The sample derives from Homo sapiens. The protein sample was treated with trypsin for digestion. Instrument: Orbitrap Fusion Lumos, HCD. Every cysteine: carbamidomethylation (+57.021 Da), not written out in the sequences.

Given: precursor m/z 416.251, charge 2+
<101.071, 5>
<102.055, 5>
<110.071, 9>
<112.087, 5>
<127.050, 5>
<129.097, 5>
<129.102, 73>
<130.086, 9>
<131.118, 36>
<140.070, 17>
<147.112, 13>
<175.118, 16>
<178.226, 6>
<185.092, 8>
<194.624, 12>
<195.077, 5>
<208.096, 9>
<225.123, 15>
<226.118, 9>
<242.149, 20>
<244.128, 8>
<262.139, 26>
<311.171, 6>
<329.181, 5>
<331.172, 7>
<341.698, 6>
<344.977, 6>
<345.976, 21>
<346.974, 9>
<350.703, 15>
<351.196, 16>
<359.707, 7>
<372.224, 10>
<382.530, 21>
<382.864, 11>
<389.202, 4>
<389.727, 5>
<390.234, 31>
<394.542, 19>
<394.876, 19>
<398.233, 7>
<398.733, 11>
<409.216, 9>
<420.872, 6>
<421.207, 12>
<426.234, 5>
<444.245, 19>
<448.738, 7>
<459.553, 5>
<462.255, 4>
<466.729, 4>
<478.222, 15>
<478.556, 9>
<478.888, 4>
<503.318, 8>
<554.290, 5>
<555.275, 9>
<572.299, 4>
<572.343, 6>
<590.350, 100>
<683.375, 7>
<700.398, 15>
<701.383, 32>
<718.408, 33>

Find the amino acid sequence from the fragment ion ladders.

Converting the precursor at m/z 416.251 (2+) to neutral mass gives 830.487 Da.

Reading from the C-terminal end, the y series starts at water plus a proton (19.018):
y1 147.112: +128.094 = K
y2 262.139: +115.027 = D
y3 390.234: +128.095 = K
y4 503.318: +113.084 = L/I
y5 590.350: +87.032 = S
y6 718.408: +128.058 = Q
End of the y ladder to MH+: 113.09 = L/I

b ions read from the N-terminal end; the starting point is a proton (1.007):
b2 242.149: +241.142 = a gap, perhaps L/I + Q
b3 329.181: +87.032 = S

The match is IQSIKDK (calculated mass 830.486 Da). Telling L from I takes more than these masses.

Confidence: 0.99
Peak annotations: {"101.071": "Q immonium", "129.102": "y1-H2O", "130.086": "y1-NH3", "147.112": "y1", "225.123": "b2-NH3", "242.149": "b2", "244.128": "y2-H2O", "262.139": "y2", "311.171": "b3-H2O", "329.181": "b3", "350.703": "y6-H2O^2", "351.196": "y6-NH3^2", "359.707": "y6^2", "372.224": "y3-H2O", "390.234": "y3", "444.245": "SIKD internal", "503.318": "y4", "572.343": "y5-H2O", "590.350": "y5", "700.398": "y6-H2O", "701.383": "y6-NH3", "718.408": "y6"}